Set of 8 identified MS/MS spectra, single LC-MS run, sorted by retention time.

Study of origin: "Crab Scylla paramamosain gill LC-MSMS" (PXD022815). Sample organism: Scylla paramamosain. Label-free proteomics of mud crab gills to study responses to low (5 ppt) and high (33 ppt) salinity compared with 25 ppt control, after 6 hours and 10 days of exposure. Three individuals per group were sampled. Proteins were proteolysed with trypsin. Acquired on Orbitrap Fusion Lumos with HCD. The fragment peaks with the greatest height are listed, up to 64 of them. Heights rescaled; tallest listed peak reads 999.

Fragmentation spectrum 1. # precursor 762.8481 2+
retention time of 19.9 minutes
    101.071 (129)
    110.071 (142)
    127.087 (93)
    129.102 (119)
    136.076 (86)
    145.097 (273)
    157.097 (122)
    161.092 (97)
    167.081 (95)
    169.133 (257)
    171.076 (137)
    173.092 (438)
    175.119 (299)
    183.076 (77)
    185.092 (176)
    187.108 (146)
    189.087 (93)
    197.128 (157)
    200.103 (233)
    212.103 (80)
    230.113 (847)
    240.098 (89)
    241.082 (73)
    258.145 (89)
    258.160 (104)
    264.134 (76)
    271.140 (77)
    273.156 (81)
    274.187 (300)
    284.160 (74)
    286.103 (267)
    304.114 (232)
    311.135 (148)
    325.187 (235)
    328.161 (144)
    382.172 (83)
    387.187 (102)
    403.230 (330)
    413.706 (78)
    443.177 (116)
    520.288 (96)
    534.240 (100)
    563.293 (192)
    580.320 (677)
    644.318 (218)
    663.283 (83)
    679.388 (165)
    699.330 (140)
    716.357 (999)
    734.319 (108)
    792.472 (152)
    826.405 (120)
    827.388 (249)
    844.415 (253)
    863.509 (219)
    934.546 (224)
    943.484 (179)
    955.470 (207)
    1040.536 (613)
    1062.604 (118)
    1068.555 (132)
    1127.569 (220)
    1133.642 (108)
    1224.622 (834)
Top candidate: TSDVSSTLAEEEEK (prob. 90%)
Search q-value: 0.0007
Fragment ions: 129.102 (y1-H2O), 161.092 (a2), 171.076 (b2-H2O), 189.087 (b2), 258.145 (y2-H2O), 286.103 (b3-H2O), 304.114 (b3), 387.187 (y3-H2O), 534.240 (y4), 663.283 (y5), 734.319 (y6)

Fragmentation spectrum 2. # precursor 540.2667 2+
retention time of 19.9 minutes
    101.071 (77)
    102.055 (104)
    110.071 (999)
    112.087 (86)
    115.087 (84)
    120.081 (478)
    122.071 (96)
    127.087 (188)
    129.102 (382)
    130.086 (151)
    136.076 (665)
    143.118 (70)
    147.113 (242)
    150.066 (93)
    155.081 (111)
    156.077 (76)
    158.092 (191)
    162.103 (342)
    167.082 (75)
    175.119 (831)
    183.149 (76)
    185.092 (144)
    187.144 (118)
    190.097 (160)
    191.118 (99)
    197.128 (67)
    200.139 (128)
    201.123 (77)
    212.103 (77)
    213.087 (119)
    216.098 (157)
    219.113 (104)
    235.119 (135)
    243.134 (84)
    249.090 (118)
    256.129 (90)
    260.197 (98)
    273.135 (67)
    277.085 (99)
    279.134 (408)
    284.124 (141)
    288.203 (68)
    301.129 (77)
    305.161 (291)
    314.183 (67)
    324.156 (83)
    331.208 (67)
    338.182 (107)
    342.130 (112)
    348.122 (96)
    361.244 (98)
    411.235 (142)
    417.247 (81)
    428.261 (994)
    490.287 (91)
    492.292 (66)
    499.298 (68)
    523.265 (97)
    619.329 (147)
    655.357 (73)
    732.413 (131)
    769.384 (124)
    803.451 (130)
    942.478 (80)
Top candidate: M[Oxidation]EALEETLK (prob. 90%)
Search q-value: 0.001
Fragment ions: 102.055 (immonium E), 129.102 (y1-H2O), 130.086 (y1-NH3), 147.113 (y1), 213.087 (b2-CH4SO), 249.090 (a2), 260.197 (y2), 277.085 (b2), 284.124 (b3-CH4SO), 348.122 (b3), 361.244 (y3), 490.287 (y4), 619.329 (y5), 732.413 (y6), 803.451 (y7)

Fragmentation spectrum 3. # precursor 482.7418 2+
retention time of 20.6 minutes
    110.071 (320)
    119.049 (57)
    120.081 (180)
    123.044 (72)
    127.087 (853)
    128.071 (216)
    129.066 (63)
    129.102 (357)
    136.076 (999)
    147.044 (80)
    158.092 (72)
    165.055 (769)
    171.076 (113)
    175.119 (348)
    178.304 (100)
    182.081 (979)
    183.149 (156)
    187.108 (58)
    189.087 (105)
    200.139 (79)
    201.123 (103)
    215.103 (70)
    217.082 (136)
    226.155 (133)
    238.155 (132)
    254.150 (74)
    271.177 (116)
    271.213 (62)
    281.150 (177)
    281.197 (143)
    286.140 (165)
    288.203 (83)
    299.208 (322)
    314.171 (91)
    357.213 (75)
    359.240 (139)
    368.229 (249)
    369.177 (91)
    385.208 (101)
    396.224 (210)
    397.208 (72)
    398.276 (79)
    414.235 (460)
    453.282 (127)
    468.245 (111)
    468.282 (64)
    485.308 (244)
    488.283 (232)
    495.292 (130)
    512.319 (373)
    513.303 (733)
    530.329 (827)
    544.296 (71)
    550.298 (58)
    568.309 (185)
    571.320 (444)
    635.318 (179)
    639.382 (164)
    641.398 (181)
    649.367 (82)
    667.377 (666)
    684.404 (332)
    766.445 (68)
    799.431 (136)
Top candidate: TDIM[Oxidation]EALR (prob. 90%)
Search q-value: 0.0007
Fragment ions: 158.092 (y1-NH3), 175.119 (y1), 189.087 (a2), 217.082 (b2), 271.177 (y2-NH3), 288.203 (y2), 359.240 (y3), 488.283 (y4), 571.320 (y5-CH4SO), 635.318 (y5), 684.404 (y6-CH4SO), 799.431 (y7-CH4SO)

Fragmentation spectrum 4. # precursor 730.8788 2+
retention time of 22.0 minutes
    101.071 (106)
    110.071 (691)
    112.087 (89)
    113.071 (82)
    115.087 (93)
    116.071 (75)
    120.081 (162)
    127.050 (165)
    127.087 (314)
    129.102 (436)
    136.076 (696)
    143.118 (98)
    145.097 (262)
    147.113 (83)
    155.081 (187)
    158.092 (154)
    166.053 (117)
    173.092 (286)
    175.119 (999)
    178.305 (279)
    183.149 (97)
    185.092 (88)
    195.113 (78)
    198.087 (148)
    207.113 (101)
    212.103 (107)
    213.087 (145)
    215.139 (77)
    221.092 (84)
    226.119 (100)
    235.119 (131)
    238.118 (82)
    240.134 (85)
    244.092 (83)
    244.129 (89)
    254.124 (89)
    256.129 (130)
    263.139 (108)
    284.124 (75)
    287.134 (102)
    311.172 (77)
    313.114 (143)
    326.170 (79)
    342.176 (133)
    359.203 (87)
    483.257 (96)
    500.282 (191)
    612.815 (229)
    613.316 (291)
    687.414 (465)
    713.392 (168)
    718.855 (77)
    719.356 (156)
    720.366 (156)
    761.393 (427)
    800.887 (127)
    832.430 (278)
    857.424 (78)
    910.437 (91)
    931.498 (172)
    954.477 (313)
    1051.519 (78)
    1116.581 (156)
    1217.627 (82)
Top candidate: TAATGQVAPGTFPSR (prob. 99%)
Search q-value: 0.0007
Fragment ions: 101.071 (immonium Q), 112.087 (immonium R-NH3), 120.081 (immonium F), 145.097 (a2), 155.081 (b2-H2O), 158.092 (y1-NH3), 173.092 (b2), 175.119 (y1), 226.119 (b3-H2O), 238.118 (internal-PGT-H2O), 244.129 (b3), 256.129 (internal-PGT), 287.134 (internal-TGQ), 342.176 (y3-NH3), 359.203 (y3), 761.393 (y7), 832.430 (y8), 931.498 (y9), 1116.581 (y11), 1217.627 (y12)

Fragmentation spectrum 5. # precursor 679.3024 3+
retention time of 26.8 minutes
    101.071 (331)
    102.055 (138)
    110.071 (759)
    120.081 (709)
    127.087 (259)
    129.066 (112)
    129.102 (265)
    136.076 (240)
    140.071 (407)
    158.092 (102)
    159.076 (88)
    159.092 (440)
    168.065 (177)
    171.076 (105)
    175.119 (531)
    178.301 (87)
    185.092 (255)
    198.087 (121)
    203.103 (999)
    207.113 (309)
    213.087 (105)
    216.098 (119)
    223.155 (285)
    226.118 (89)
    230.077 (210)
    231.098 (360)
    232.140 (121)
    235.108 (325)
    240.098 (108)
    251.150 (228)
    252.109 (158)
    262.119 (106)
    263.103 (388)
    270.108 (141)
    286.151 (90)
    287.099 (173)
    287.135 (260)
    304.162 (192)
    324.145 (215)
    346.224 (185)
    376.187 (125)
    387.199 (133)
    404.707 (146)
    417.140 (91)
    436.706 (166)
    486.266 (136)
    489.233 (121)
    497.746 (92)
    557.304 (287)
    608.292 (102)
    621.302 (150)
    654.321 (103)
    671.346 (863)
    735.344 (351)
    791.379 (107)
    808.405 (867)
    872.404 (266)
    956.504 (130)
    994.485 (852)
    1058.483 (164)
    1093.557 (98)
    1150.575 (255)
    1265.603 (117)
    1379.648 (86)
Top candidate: TEQSFNDGVWHNAVM[Oxidation]ER (prob. 90%)
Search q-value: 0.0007
Fragment ions: 101.071 (immonium Q), 102.055 (immonium E), 110.071 (immonium H), 120.081 (immonium F), 158.092 (y1-NH3), 159.092 (immonium W), 175.119 (y1), 203.103 (a2), 213.087 (b2-H2O), 231.098 (b2), 286.151 (y2-H2O), 287.099 (internal-NDG), 287.135 (y2-NH3), 304.162 (y2), 387.199 (y3-CH4SO), 404.707 (y7-CH4SO^2+), 436.706 (y7^2+), 486.266 (y4-CH4SO), 557.304 (y5-CH4SO), 621.302 (y5), 671.346 (y6-CH4SO), 735.344 (y6), 808.405 (y7-CH4SO), 872.404 (y7), 994.485 (y8-CH4SO), 1058.483 (y8), 1093.557 (y9-CH4SO), 1150.575 (y10-CH4SO), 1265.603 (y11-CH4SO), 1379.648 (y12-CH4SO)

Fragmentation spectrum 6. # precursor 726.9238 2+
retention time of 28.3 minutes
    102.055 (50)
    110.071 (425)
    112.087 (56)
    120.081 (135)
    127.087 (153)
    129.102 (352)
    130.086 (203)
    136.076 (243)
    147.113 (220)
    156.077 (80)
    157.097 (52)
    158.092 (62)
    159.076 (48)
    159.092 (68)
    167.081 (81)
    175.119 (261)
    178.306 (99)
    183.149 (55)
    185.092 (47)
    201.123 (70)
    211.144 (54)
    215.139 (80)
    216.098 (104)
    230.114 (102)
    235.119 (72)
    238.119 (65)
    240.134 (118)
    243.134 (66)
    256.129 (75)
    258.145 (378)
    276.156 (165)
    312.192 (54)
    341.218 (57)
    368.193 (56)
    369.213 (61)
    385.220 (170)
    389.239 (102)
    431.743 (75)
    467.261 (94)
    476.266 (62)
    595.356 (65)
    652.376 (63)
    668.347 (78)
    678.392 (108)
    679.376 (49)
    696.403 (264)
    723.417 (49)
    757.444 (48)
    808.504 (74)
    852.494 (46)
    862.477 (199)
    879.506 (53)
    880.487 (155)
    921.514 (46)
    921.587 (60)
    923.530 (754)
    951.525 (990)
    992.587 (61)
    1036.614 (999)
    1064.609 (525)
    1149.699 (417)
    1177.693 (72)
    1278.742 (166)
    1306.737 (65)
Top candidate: LDRPLTPSAIIEK (prob. 99%)
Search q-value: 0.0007
Fragment ions: 102.055 (immonium E), 112.087 (immonium R-NH3), 129.102 (y1-H2O), 130.086 (y1-NH3), 147.113 (y1), 157.097 (internal-PS-CO), 159.076 (internal-SA), 167.081 (internal-PS-H2O), 183.149 (internal-PL-CO), 185.092 (internal-PS), 201.123 (a2), 211.144 (internal-PL), 215.139 (internal-LT), 238.119 (internal-PSA-H2O), 243.134 (internal-IE), 256.129 (internal-PSA), 258.145 (y2-H2O), 276.156 (y2), 312.192 (internal-PLT), 368.193 (b3-NH3), 369.213 (internal-PSAI), 385.220 (b3), 389.239 (y3), 431.743 (b8-H2O^2+), 467.261 (b9-H2O^2+), 476.266 (b9^2+), 595.356 (b5), 678.392 (b6-H2O), 679.376 (b6-NH3), 696.403 (b6), 757.444 (y7), 852.494 (a8), 862.477 (b8-H2O), 880.487 (b8), 923.530 (a9), 951.525 (b9), 1036.614 (a10), 1064.609 (b10), 1149.699 (a11), 1177.693 (b11), 1278.742 (a12), 1306.737 (b12)

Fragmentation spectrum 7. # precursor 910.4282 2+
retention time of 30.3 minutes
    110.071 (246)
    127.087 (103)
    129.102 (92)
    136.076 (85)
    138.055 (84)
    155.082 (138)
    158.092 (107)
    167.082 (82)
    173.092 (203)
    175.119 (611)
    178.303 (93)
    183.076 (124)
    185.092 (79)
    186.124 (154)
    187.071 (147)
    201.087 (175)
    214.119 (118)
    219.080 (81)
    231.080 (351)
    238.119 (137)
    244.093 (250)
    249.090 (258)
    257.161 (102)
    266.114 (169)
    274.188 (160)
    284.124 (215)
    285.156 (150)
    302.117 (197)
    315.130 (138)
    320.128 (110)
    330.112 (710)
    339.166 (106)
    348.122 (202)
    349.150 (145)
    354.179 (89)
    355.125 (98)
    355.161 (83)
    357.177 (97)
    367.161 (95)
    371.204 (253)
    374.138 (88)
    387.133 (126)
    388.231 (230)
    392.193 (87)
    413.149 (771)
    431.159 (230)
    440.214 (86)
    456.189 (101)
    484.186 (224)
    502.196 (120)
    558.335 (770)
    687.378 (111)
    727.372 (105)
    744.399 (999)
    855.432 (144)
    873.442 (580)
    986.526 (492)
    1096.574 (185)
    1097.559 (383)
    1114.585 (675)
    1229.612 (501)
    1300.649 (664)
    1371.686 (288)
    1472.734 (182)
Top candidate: EAM[Oxidation]TAADQLEGEGINVR (prob. 99%)
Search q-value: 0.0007
Fragment ions: 158.092 (y1-NH3), 173.092 (a2), 175.119 (y1), 183.076 (b2-H2O), 186.124 (internal-NV-CO), 187.071 (internal-AD), 201.087 (b2), 214.119 (internal-NV), 219.080 (internal-AM[Oxidation]), 231.080 (internal-M[Oxidation]T-H2O), 244.093 (internal-DQ), 249.090 (internal-M[Oxidation]T), 257.161 (y2-NH3), 274.188 (y2), 284.124 (b3-CH4SO), 285.156 (internal-GIN), 315.130 (internal-ADQ), 320.128 (a3), 330.112 (b3-H2O), 348.122 (b3), 357.177 (internal-DQL), 371.204 (y3-NH3), 388.231 (y3), 431.159 (b4-H2O), 502.196 (b5-H2O), 558.335 (y5), 687.378 (y6), 727.372 (y7-NH3), 744.399 (y7), 855.432 (y8-H2O), 873.442 (y8), 986.526 (y9), 1096.574 (y10-H2O), 1097.559 (y10-NH3), 1114.585 (y10), 1229.612 (y11), 1300.649 (y12), 1371.686 (y13), 1472.734 (y14)

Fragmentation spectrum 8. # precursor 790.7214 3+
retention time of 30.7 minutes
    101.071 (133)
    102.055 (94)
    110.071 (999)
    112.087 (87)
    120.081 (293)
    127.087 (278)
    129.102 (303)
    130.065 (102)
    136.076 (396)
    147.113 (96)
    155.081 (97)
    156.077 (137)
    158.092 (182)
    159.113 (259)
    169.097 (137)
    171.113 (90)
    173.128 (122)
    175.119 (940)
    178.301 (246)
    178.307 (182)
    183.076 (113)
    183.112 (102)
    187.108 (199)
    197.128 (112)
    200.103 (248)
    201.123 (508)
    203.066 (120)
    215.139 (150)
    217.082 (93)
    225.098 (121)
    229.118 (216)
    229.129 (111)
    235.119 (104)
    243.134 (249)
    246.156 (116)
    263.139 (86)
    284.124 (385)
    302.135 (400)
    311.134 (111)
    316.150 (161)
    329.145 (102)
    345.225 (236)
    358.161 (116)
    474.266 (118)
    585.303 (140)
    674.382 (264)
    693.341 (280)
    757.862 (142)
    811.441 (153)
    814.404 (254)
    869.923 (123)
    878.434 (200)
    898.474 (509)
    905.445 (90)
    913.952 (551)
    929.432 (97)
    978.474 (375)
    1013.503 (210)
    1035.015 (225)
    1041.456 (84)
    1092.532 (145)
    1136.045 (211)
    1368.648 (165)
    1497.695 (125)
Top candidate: VSDLEAQLESERDSHSIEVAR (prob. 99%)
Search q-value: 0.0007
Fragment ions: 101.071 (immonium Q), 102.055 (immonium E), 110.071 (immonium H), 112.087 (immonium R-NH3), 158.092 (y1-NH3), 159.113 (a2), 169.097 (b2-H2O), 171.113 (internal-VA), 173.128 (internal-SI-CO), 175.119 (y1), 183.112 (internal-SI-H2O), 187.108 (b2), 200.103 (internal-AQ), 201.123 (internal-SI), 203.066 (internal-SD), 215.139 (internal-LE-CO), 217.082 (internal-ES), 225.098 (internal-SH), 229.118 (internal-DL), 229.129 (y2-NH3), 243.134 (internal-LE), 246.156 (y2), 284.124 (b3-H2O), 302.135 (b3), 311.134 (internal-EAQ-H2O), 316.150 (internal-SDL), 329.145 (internal-EAQ), 345.225 (y3), 358.161 (internal-DLE), 474.266 (y4), 585.303 (y10^2+), 674.382 (y6), 693.341 (y12^2+), 757.862 (y13^2+), 811.441 (y7), 814.404 (y14^2+), 869.923 (y15-NH3^2+), 878.434 (y15^2+), 898.474 (y8), 905.445 (y16-NH3^2+), 913.952 (y16^2+), 978.474 (y17^2+), 1013.503 (y9), 1035.015 (y18^2+), 1092.532 (y19^2+), 1136.045 (y20^2+), 1368.648 (y12-NH3), 1497.695 (y13-NH3)